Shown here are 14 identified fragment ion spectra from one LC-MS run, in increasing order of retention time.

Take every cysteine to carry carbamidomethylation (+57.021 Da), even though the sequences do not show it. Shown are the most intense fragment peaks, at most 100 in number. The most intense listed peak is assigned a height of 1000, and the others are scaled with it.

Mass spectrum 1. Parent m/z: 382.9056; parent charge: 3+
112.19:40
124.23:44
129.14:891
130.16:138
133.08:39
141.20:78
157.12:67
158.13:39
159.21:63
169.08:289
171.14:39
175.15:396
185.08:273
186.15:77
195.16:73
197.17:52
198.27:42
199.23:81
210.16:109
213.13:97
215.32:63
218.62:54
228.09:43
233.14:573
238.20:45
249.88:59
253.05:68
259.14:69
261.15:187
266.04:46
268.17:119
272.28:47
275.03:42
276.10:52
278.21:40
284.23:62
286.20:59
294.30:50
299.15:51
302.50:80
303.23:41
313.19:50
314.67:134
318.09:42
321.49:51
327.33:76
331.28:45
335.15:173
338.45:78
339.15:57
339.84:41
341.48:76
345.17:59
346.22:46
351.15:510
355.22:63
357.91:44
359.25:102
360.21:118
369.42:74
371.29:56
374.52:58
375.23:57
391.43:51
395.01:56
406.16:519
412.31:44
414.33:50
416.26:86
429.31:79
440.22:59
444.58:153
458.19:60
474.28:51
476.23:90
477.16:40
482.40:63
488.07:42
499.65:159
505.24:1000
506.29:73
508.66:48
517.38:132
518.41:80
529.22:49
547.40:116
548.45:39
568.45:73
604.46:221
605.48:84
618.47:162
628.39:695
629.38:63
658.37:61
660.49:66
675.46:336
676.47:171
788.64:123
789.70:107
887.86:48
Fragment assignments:
y2 +RK 303.23
y3 +L 416.26
y4 +T 517.38
y5 +S 604.46
y6 +A 675.46
y7 +I 788.64
y8^2+ +V 444.58
b3 +MKV 359.25
y1-H2O 129.14
a3 331.28
y5 iso1 605.48
y6 iso1 676.47
Candidate: MKVIASTLRK - 0.99

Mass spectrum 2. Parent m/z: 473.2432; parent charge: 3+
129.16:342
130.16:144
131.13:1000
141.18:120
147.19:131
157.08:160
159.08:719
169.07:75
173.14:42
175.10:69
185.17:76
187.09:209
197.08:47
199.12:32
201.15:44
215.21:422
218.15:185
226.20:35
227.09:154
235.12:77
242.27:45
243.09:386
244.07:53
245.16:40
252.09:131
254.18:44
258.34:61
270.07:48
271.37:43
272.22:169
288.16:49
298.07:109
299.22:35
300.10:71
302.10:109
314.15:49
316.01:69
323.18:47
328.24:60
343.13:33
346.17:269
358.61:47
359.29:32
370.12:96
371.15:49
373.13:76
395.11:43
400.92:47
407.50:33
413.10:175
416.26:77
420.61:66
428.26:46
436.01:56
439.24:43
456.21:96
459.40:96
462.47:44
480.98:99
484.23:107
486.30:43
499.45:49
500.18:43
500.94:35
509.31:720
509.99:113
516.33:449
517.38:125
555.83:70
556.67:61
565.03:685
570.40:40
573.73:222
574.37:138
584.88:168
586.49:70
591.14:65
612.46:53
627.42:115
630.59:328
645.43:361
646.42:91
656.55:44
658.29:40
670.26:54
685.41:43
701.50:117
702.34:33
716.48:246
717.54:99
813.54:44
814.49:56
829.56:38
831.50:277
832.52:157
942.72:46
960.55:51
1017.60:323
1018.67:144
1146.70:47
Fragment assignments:
y1 +K 147.19
y2 +A 218.15
y3 +K 346.17
y4 +I 459.40
y5 +G 516.33
y6 +E 645.43
y7 +A 716.48
y8 +D 831.50
y8^2+ 416.26
y9 +E 960.55
y9^2+ 480.98
y10 +G 1017.60
y10^2+ 509.31
y11 +E 1146.70
y11^2+ 573.73
y12^2+ +L 630.59
b2 +SA 159.08
b3 +L 272.22
y1-H2O 129.16
y3-H2O 328.24
y11-H2O^2+ 565.03
b2-H2O 141.18
b3-H2O 254.18
a2 131.13
y6-H2O or b13-H2O^2+ 627.42
y5 iso1 517.38
y6 iso1 646.42
y7 iso1 717.54
y8 iso1 832.52
y10 iso1 1018.67
Candidate: SALEGEDAEGIKAK - 0.99

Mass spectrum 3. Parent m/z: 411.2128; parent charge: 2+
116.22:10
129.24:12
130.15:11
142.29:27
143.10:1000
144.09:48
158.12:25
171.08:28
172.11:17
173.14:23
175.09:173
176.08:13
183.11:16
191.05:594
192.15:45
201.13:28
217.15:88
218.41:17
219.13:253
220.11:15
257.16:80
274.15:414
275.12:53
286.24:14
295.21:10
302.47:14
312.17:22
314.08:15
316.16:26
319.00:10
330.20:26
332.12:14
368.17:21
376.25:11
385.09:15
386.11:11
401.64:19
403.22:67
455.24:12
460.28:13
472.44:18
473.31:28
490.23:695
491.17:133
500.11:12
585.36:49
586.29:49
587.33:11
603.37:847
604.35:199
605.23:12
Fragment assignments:
y1 +R 175.09
y2 +V 274.15
y3 +E 403.22
y4 +S 490.23
y5 +I 603.37
b2 +SM 219.13
y1-NH3 158.12
y2-NH3 257.16
y4-NH3 473.31
y5-H2O 585.36
y5-NH3 586.29
b2-H2O 201.13
a2 191.05
y4 iso1 491.17
y5-NH3 iso1 587.33
y5 iso1 604.35
Candidate: SMISEVR - 0.99

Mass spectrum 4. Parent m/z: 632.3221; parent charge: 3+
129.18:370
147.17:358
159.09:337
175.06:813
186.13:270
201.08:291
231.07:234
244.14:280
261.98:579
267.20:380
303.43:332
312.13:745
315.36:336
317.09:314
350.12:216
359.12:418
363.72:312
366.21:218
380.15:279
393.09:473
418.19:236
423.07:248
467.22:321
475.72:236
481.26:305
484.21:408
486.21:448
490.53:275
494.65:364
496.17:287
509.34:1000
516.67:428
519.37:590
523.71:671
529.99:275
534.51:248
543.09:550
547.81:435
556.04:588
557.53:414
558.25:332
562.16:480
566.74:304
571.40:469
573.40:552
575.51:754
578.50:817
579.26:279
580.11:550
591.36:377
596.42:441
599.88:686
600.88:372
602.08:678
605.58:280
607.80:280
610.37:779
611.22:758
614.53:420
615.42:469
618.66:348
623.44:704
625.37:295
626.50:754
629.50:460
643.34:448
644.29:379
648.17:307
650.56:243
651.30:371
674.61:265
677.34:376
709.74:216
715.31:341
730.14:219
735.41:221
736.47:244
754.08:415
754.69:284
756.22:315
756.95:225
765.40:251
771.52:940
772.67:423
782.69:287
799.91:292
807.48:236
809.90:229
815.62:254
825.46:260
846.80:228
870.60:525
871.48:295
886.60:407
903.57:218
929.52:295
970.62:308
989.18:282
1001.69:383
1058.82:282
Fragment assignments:
y1 +K 147.17
y3 +AV 317.09
y5 +LK 558.25
y6 +A 629.50
y8 +EQ 886.60
y9^2+ +T 494.65
y10 +A 1058.82
y10^2+ 529.99
b2 +HE 267.20
b7 736.47
b16^2+ 825.46
b10-H2O^2+ or a5 496.17
parent-H2O^3+ 626.50
Candidate: HEAGEPDTATEQALKAVK - 0.99

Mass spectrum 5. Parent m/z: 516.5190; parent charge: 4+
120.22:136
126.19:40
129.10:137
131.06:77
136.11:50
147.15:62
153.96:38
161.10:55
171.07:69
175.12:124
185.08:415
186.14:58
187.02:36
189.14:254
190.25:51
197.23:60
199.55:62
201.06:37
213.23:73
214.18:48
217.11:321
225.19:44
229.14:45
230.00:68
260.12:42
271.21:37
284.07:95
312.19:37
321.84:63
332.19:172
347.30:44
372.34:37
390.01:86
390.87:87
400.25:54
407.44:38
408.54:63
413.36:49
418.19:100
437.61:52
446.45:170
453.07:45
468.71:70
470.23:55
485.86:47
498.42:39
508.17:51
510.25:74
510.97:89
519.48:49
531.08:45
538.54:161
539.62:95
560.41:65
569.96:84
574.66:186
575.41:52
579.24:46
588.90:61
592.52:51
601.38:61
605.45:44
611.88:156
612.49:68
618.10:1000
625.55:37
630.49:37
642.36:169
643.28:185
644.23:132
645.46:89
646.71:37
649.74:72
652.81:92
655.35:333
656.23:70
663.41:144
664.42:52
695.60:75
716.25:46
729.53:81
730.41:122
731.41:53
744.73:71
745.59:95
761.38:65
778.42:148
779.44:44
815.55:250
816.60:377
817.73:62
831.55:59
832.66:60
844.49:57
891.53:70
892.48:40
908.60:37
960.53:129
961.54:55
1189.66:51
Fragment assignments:
y1 +R 175.12
y4 +KSE 519.48
y6 +GS 663.41
y6^2+ 332.19
y7 +D 778.42
y7^2+ 390.01
y8 +L 891.53
y8^2+ 446.45
y9^2+ +E 510.97
y17^3+ 618.10
y18^3+ +I 655.35
b2 +VI 213.23
b7 816.60
b12^2+ 643.28
b14^2+ +DG 729.53
a2 185.08
Imm-F 120.22
y6 iso1 664.42
y7 iso1 779.44
b7 iso1 817.73
y8 iso1 892.48
Candidate: VIEGNRFGLGELDGSKSER - 0.99

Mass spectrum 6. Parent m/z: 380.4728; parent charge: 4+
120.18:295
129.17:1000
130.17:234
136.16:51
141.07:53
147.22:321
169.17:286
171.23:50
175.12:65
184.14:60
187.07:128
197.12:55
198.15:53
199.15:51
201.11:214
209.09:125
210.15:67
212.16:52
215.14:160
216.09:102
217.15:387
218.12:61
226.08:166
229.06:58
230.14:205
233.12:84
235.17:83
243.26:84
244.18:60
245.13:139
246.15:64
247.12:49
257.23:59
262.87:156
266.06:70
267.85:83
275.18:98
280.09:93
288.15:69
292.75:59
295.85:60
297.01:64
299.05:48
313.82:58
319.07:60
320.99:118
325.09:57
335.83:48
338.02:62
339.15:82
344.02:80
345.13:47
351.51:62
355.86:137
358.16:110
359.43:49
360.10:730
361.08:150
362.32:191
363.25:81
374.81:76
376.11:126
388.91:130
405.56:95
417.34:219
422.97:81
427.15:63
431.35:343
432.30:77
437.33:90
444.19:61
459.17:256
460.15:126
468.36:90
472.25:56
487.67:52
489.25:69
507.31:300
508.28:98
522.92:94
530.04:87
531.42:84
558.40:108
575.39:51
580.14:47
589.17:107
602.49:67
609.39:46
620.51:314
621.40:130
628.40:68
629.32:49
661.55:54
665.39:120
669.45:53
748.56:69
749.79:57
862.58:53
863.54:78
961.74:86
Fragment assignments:
y1 +K 147.22
y2 +K 275.18
y4 +MT 507.31
y5 +L 620.51
y6 +K 748.56
y6^2+ 374.81
y7 +N 862.58
y8 +V 961.74
b2 +VP 197.12
b4 +FD 459.17
b5 +V 558.40
y1-H2O 129.17
a2 169.17
a4 or y7^2+ 431.35
Imm-F 120.18
y4 iso1 508.28
y5 iso1 621.40
Candidate: VPFDVVNKLMTKK - 0.99

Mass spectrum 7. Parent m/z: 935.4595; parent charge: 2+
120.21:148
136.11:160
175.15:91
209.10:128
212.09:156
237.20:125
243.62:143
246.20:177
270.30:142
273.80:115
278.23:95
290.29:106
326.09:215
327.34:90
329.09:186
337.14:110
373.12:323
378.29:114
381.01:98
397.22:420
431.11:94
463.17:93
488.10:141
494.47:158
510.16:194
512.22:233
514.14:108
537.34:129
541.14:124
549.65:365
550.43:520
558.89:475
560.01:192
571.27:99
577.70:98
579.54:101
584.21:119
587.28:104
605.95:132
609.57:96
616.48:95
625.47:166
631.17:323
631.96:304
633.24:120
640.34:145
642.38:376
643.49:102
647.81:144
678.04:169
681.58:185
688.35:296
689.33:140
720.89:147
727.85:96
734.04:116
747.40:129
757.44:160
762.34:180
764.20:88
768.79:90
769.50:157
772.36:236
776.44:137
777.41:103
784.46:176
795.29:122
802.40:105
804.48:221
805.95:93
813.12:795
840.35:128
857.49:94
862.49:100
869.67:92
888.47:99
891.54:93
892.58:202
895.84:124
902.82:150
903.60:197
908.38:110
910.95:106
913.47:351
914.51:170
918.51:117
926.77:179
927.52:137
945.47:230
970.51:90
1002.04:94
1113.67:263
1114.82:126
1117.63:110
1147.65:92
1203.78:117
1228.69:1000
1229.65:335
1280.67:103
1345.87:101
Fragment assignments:
y2 +LN 246.20
y4 +NA 431.11
y6 +PN 642.38
y7 +D 757.44
b2 +IR 270.30
b5 +AGW 584.21
b7 +EA 784.46
b8 +E 913.47
b10 +SL 1113.67
b11 +D 1228.69
b15^2+ 813.12
parent-H2O^2+ 926.77
y6 iso1 643.49
b8 iso1 914.51
b10 iso1 1114.82
b11 iso1 1229.65
Candidate: IRAGWEAESLDPNNALN - 0.99

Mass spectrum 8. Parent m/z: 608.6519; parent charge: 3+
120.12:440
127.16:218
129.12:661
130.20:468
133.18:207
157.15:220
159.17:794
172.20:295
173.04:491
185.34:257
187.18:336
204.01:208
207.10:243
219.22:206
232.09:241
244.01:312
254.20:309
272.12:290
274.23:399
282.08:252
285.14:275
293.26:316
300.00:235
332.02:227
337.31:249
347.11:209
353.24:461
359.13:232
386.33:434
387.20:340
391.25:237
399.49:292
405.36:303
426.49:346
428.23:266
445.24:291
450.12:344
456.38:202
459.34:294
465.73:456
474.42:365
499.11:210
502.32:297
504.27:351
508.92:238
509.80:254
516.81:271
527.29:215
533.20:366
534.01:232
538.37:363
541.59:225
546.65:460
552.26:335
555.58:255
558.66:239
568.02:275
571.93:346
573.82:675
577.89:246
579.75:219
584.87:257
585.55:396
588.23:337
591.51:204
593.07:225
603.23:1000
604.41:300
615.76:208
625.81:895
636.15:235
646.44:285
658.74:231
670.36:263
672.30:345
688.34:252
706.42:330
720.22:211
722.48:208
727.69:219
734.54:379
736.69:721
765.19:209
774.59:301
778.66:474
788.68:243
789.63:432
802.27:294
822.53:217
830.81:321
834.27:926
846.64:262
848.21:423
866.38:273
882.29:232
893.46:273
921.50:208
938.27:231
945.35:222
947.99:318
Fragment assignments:
y5 546.65
y7 +WG 789.63
y8 +G 846.64
y9^2+ +T 474.42
y15^2+ 736.69
b3 +(-17.03)-QKI 353.24
b8 778.66
Imm-W 159.17
Candidate: (-17.03)-QKIPGDGVVTGWGTVNGR - 0.98

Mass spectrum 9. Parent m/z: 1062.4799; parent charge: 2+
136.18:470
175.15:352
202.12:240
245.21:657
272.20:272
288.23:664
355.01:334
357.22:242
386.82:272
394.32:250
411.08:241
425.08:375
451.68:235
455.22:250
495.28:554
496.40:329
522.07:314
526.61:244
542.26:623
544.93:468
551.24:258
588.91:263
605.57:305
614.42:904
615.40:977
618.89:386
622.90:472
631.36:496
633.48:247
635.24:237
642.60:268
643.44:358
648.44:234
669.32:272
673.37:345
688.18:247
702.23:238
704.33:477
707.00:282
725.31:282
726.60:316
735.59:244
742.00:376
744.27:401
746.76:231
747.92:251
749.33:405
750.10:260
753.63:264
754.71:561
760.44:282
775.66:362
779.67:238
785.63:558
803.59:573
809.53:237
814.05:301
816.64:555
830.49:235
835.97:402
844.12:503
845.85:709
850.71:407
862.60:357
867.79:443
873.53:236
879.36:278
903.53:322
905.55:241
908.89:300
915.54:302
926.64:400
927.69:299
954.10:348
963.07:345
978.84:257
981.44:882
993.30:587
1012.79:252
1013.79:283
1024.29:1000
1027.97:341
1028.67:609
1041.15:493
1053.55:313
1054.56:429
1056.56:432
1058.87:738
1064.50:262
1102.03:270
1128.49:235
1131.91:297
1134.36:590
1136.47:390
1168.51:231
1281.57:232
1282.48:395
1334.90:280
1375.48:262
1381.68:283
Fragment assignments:
y1 +R 175.15
y2 +L 288.23
y5 +DDD 633.48
y8 +VGN 903.53
y10 +AC 1134.36
y11 +F 1281.57
b3 +EAA 272.20
b7 631.36
b8 +I 744.27
b6-H2O 542.26
parent-H2O^2+ 1053.55
Candidate: EAAAGCAIVFACVGNDDDLR - 0.90

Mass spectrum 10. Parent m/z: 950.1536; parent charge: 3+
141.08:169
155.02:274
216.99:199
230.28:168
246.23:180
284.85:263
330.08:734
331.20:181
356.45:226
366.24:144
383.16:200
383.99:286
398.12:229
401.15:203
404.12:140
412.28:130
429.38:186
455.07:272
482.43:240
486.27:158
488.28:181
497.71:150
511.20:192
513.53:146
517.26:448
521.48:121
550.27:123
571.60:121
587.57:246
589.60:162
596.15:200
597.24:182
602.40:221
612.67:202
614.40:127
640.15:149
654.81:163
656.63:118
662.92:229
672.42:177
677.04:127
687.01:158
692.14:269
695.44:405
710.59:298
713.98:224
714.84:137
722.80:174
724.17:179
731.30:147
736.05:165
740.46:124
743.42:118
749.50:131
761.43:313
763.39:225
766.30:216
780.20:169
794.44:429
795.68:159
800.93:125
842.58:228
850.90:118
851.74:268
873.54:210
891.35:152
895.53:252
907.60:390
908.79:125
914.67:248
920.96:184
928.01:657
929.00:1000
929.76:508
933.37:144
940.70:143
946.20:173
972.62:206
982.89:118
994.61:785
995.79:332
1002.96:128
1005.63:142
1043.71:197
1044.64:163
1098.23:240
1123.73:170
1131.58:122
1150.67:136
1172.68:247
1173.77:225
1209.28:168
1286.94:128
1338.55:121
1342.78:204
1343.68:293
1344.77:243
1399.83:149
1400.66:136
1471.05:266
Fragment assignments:
y4 488.28
y6 +CL 761.43
y10 1131.58
y12 +PN 1342.78
y17^2+ 928.01
b5 511.20
b7 +AL 695.44
b8 +V 794.44
b9 +L 907.60
b10 +S 994.61
y6-H2O 743.42
b9 iso1 908.79
b10 iso1 995.79
Candidate: ARAPDALVLSPGPCTPNEAGICLDVVR - 0.90

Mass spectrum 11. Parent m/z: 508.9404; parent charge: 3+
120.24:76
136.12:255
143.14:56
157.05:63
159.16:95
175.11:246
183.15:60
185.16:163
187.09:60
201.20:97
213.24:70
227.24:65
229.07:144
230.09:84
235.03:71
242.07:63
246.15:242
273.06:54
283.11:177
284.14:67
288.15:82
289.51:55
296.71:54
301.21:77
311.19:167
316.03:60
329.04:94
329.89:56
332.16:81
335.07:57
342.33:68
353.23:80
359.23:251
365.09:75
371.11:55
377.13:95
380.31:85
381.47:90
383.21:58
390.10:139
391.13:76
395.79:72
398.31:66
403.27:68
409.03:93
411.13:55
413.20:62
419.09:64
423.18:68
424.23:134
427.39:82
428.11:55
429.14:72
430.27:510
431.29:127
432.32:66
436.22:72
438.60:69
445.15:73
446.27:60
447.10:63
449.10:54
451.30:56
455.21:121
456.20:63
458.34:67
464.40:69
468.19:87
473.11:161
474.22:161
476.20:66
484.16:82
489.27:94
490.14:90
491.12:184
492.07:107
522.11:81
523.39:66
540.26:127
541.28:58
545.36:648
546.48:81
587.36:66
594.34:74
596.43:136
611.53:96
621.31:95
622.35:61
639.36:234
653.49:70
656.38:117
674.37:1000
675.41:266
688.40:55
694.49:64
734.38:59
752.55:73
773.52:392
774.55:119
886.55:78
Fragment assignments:
y1 +R 175.11
y2 +A 246.15
y3 +I 359.23
y4 +A 430.27
y5 +D 545.36
y6 +E 674.37
y7 +V 773.52
y8 +L 886.55
b2 +YF 311.19
b3 +S 398.31
b5 +AA 540.26
b6 +V 639.36
b7 +L 752.55
b9^2+ +VE 491.12
y6-H2O 656.38
b6-H2O 621.31
b7-H2O 734.38
a2 283.11
Imm-Y 136.12
y4 iso1 431.29
b5 iso1 541.28
y5 iso1 546.48
y6 iso1 675.41
y7 iso1 774.55
Candidate: YFSAAVLVEDAIAR - 0.99

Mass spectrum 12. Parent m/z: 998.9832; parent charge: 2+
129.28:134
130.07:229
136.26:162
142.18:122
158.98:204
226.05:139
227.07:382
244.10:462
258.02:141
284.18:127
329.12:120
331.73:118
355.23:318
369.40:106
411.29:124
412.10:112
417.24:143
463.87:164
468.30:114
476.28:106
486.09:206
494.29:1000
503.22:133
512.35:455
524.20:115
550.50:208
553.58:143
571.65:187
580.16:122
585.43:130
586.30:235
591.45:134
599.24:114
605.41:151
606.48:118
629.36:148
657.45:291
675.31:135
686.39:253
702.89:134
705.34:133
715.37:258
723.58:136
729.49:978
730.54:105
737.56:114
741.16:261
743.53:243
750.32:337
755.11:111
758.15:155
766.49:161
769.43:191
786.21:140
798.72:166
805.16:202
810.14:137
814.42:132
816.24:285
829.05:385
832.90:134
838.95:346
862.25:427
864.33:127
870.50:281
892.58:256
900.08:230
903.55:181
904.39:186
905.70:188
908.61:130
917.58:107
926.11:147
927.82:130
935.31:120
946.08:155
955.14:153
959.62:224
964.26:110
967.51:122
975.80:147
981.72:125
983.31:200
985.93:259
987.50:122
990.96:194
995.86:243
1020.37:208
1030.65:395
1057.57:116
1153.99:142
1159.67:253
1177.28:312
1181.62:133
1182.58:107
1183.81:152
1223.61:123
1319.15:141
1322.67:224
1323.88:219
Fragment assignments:
y2 +PK 244.10
y6 729.49
y8 +MV 959.62
y9 +A 1030.65
y10 +E 1159.67
y11 +Y 1322.67
y12^2+ +Y 743.53
b3 +(-17.03)-QIW 411.29
b4 +T 512.35
b5 +Y 675.31
b7 +YE 967.51
b4-H2O 494.29
b5-H2O 657.45
Imm-Y 136.26
y6 iso1 730.54
Candidate: (-17.03)-QIWTYYEAMVPEKMPK - 0.99

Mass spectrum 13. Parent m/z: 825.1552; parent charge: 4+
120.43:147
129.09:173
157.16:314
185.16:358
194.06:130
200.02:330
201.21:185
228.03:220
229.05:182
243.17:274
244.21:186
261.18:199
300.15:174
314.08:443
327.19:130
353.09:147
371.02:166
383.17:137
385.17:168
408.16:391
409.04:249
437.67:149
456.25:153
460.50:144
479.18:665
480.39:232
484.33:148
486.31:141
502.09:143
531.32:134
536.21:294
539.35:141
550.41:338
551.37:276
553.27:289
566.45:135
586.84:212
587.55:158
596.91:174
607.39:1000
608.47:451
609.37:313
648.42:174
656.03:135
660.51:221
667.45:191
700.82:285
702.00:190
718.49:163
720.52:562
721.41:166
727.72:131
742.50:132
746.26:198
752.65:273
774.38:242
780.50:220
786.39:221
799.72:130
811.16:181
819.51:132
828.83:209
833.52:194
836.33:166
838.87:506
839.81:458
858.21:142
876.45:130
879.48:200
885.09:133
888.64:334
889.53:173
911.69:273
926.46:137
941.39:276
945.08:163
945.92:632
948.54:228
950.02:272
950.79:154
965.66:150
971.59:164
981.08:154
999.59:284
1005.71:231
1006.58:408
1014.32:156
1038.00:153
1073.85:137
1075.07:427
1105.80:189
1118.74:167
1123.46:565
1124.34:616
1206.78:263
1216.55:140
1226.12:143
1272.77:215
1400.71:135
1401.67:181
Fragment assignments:
y2 +NK 261.18
y3 +F 408.16
y4 +A 479.18
y5 +A 550.41
y6 +G 607.39
y7 +L 720.52
y8 +I 833.52
y9 +D 948.54
y10 +G 1005.71
y11 +L 1118.74
b2 +AL 185.16
b3 +E 314.08
b5 +VA 484.33
b7 +EE 742.50
b9 +KE 999.59
b12 +AMA 1272.77
b13 +Q 1400.71
b14^2+ +F 774.38
a2 157.16
y6 iso1 608.47
y7 iso1 721.41
Candidate: ALEVAEEKEAMAQFGSADSGASLGDILGAAFNK - 0.99

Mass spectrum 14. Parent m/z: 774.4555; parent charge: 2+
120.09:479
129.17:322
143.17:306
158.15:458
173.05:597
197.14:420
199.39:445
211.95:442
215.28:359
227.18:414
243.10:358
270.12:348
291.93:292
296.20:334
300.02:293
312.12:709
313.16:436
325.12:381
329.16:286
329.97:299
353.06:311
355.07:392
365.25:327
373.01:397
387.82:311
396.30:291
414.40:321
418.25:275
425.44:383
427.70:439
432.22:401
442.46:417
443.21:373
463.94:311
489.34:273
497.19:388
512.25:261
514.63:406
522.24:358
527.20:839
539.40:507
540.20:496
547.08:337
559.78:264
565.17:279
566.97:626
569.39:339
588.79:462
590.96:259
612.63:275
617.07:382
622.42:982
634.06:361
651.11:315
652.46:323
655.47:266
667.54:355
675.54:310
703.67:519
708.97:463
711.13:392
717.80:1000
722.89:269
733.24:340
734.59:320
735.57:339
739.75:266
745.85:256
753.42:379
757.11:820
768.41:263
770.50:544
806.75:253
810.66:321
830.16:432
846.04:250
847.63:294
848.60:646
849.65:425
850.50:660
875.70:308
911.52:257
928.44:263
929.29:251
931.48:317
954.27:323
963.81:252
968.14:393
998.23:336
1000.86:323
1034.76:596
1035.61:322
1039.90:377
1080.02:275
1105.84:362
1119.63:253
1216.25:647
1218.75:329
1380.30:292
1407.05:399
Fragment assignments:
y4 418.25
y5 +F 565.17
y6 +G 622.42
y7 +I 735.57
y8 +L 848.60
y10 +SV 1034.76
y11 +A 1105.84
y12 +I 1218.75
b3 +LSE 329.97
y1-H2O 129.17
a2 173.05
Imm-F 120.09
y8 iso1 849.65
y10 iso1 1035.61
Candidate: LSEIASVLIGFGLTK - 0.98

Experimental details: Organism of origin: Methylorubrum extorquens PA1. Digestion was done with trypsin. Spectra were acquired by HCD fragmentation; the instrument was Orbitrap Fusion. Expect fragment mass errors of up to 0.5 m/z.